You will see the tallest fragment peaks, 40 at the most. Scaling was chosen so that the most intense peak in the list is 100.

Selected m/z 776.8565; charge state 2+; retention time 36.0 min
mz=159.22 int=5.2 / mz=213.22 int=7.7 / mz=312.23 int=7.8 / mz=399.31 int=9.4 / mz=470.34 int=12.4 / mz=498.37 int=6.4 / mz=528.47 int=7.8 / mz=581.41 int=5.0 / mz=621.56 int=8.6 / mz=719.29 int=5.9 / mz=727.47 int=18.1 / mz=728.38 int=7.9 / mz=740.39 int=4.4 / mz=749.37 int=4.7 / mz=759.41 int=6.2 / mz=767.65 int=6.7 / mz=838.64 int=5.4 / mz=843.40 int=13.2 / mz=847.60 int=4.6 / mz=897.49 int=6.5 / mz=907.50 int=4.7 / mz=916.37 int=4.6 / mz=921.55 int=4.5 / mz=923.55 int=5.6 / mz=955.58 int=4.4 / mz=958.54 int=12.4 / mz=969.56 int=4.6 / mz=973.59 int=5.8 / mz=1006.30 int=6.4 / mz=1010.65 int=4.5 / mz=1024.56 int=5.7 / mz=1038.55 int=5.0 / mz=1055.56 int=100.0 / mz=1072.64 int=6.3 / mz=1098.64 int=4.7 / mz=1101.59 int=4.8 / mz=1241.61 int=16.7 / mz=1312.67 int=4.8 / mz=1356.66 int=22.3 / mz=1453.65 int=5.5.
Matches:
1. VPDWPDDFTAYAR (confidence 99%)
Modified residues: none; Formula: C72H97N17O22; Calculated mass: 1551.6994 Da; Precursor mass error: -0.6 ppm; Share of listed intensity explained: 64%; Observed mass: 1551.698 Da; Stretches of unproven order: D7-F8, T9-R13
Assignments: 1055.56 (y9), 1356.66 (y11), 727.47 (y12²⁺), 1241.61 (y10), 843.40 (y7), 470.34 (a4), 958.54 (y8), 621.56 (y10²⁺), 312.23 (b3), 528.47 (y9²⁺), 498.37 (b4), 1453.65 (y12), 159.22 (imm W), 581.41 (y5), 1038.55 (y9-NH3)

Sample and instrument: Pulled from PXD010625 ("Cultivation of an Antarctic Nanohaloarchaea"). Conditions of this sample: run type: fraction series; organism: Candidatus Nanohaloarchaeum antarcticus with Halorubrum lacusprofundi (enrichment co-culture); material: cells (whole cell protein extract); extract: SDS-PAGE gel slice, in-gel trypsin digest; fraction: gel slice below 52 kDa. Protease for the digest: trypsin. MS used: Orbitrap Fusion Lumos. Fragments were measured at unit resolution, so match them within 0.5 m/z.